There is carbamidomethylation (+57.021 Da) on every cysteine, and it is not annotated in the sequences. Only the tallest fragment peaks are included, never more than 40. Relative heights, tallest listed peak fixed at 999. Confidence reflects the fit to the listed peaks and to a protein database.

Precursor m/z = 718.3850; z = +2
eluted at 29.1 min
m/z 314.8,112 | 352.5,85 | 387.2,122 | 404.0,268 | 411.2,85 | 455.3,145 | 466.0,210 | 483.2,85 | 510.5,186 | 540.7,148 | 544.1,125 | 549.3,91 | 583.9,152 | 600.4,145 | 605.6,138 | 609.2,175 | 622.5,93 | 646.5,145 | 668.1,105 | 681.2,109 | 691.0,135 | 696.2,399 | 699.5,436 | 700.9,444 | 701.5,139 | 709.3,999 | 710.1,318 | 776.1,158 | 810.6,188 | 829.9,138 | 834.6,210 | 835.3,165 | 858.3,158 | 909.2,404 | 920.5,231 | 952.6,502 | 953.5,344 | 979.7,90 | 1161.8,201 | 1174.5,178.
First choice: QQILTNEVTFSR
Confidence in the match: good
Modified residues: none; Chemical formula: C62H102N18O21; Monoisotopic mass: 1434.7467 Da; Mass error: +6.1 ppm; Intensity explained: 24%; Cleavages seen: 3 of 11; Protein match: Penicillin-binding protein (C8U37_109114, A0A2T5IKJ1); Residues whose order the peaks leave open: Q1-L4, T5-E7, V8-F10, S11-R12
Peak annotations: 609.2 (y5+), 483.2 (b4+), 1174.5 (b10+), 835.3 (y7-NH3+), 466.0 (b4-NH3+), 681.2 (b6-NH3+), 455.3 (a4+), 709.3 (p-H2O++)

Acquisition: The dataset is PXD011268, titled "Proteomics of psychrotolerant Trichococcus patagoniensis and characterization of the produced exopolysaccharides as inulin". Sample: Trichococcus patagoniensis. Sample conditions: strain: DSM 18806T; material: cells; treatment: growth at 30 °C; extract: French press lysate, in-gel tryptic digest; fraction: gel slice d. Proteins were cut into peptides with trypsin. Recorded with CID fragmentation (instrument: LTQ Orbitrap). Fragment tolerance: 0.5 m/z.